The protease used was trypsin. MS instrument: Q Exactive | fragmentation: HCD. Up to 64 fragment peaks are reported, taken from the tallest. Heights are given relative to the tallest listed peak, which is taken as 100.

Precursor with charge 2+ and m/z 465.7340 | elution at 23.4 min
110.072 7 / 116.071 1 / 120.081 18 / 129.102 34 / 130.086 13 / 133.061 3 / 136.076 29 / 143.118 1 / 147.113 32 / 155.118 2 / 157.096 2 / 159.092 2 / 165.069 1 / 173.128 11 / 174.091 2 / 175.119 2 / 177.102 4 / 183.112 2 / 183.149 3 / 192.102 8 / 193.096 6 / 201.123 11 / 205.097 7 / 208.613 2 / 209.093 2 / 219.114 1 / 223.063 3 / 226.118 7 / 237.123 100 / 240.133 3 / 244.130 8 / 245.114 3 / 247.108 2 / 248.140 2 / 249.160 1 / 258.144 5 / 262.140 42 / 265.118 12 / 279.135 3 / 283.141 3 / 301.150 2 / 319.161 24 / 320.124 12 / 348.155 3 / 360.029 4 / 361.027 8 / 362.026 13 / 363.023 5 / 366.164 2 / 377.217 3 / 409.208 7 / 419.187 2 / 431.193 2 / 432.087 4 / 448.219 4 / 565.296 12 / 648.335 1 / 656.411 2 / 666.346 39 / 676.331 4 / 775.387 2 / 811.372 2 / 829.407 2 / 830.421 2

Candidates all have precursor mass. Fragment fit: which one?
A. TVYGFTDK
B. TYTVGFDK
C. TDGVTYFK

It is B, TYTVGFDK. b and y ions matched: 4 for A, 8 for B and 2 for C.

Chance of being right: 0.99
Peak annotations: 147.11 y1 | 262.14 y2 | 409.21 y3 | 565.30 y5 | 666.35 y6 | 829.41 y7 | 265.12 b2 | 366.16 b3 | 129.10 y1-H2O | 130.09 y1-NH3 | 244.13 y2-H2O | 245.11 y2-NH3 | 448.22 y4-H2O | 648.34 y6-H2O | 247.11 b2-H2O | 348.16 b3-H2O | 237.12 a2 | 157.10 int VG | 173.13 int TV-CO | 177.10 int GF-CO | 183.11 int TV-H2O | 201.12 int TV | 205.10 int GF | 240.13 int TVG-H2O | 258.14 int TVG | 320.12 int GFD | 120.08 F immonium | 136.08 Y immonium